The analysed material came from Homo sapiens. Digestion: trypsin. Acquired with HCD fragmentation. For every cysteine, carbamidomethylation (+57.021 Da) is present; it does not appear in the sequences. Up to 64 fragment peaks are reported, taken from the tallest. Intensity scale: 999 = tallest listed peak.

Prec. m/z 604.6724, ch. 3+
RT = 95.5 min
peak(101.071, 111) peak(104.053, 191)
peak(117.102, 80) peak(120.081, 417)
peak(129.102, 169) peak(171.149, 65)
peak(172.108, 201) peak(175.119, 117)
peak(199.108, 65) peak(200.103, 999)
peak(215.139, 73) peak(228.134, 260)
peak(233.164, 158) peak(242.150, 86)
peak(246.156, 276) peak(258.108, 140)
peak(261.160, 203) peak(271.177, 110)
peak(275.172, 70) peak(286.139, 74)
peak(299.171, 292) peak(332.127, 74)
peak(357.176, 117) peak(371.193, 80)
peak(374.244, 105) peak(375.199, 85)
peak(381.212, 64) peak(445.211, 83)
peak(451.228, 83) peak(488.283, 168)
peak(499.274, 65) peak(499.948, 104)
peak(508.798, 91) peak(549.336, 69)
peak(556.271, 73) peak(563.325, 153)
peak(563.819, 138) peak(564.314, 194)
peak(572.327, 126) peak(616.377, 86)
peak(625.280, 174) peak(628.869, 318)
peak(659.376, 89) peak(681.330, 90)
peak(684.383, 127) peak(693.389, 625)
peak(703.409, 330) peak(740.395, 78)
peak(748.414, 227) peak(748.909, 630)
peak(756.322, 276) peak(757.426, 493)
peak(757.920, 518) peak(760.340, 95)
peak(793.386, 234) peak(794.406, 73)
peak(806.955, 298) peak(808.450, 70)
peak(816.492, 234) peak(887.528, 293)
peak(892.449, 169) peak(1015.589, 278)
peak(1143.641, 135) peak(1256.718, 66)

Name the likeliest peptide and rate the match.
(carb)-GVVQELQQAISKLEAR 99%

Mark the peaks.
101.071,imm. Q
172.108,a2
175.119,y1
200.103,b2
228.134,VQ internal
242.150,LQ internal
246.156,y2
258.108,QE internal
271.177,a3
299.171,b3
357.176,VQE internal
371.193,QEL internal
375.199,y3
488.283,y4
556.271,b5
563.325,y10-H2O++
563.819,y10-NH3++
572.327,y10++
616.377,y5
628.869,y11++
684.383,y12-H2O++
693.389,y12++
703.409,y6
748.414,y13-H2O++
748.909,y13-NH3++
757.426,y13++
757.920,y13++ isotope
806.955,y14++
816.492,y7
887.528,y8
1015.589,y9
1143.641,y10

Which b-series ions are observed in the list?
b2, b3 and b5.

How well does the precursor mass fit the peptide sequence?
The mass error is +2.9 ppm, as the calculated m/z is 604.6706.

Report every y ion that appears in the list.
y1, y2, y3, y4, y5, y6, y7, y8, y9, y10, y11, y12, y13 and y14.